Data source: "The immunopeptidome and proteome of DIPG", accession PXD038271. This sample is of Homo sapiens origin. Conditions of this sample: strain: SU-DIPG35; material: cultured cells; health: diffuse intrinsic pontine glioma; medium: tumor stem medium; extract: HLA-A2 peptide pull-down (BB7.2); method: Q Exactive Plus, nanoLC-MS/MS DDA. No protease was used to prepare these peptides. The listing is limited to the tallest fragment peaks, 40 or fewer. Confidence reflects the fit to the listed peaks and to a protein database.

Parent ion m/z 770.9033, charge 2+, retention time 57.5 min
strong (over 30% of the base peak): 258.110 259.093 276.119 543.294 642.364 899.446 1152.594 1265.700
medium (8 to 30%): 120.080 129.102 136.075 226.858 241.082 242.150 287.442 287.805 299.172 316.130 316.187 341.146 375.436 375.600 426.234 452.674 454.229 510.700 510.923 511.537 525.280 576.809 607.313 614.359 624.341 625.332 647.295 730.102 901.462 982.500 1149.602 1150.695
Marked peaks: 276.12 [y2] | 899.45 [y8] | 316.13 [b2] | 543.29 [b4] | 642.36 [b5] | 982.50 [b8] | 1152.59 [b10] | 576.81 [b10++] | 1265.70 [b11] | 258.11 [y2-H2O] | 259.09 [y2-NH3] | 525.28 [b4-H2O] | 625.33 [b5-NH3] | 242.15 [int. LQ] | 299.17 [int. GLQ] | 341.15 [int. PEN] | 454.23 [int. PENL] | 624.34 [int. PENLGL]
ID: WEKVVPENLGLQE
Conf.: 0.99
Monoisotopic mass: 1539.7933 Da | Explained intensity: 65% | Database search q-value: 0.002